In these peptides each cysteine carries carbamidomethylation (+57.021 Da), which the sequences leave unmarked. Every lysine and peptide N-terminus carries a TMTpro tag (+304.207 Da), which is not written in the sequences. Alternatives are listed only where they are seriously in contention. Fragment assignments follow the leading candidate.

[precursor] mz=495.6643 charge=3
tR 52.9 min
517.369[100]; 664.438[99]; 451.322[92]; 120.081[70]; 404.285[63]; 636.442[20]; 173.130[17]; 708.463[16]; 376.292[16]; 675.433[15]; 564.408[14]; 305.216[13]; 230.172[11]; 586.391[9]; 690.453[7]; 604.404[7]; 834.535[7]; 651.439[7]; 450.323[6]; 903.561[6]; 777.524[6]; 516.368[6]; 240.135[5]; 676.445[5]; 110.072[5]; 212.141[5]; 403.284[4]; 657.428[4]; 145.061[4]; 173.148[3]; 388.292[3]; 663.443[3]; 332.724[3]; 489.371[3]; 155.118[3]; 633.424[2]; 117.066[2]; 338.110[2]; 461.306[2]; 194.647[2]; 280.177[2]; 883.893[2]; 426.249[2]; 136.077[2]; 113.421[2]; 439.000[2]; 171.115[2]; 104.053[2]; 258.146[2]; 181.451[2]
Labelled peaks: [(451.32, "y1"), (564.41, "y2"), (651.44, "y3"), (708.46, "y4"), (404.29, "b1"), (517.37, "b2"), (664.44, "b3"), (777.52, "b4"), (633.42, "y3-H2O"), (690.45, "y4-H2O"), (903.56, "b6-H2O"), (376.29, "a1"), (489.37, "a2"), (636.44, "a3"), (117.07, "int. GS-CO"), (145.06, "int. GS"), (171.12, "int. LG"), (240.14, "int. LGS-H2O"), (258.15, "int. LGS"), (120.08, "F immonium"), (305.22, "intact tag")]
Leading candidate: VLFLGSLK - 99%
Modified residues: only the fixed ones
Molecular formula: C59[13C]14H123N11[15N]4O16
Mass error: +5.9 ppm
Bond coverage: 7 of 7
From protein: Coronin-2A (Coro2a, Q8C0P5)
Residues: 228-235
Species: Mus musculus
Order not shown by the fragments: none

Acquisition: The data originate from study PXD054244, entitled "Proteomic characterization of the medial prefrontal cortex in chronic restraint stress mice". Taxonomy: Mus musculus. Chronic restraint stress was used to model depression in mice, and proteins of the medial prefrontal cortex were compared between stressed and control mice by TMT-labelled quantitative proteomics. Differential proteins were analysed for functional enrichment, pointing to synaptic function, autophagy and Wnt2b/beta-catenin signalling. Conditions of this sample: material: medial prefrontal cortex. The protein sample was treated with trypsin for digestion. Tandem mass spectra were obtained on Orbitrap Fusion Lumos.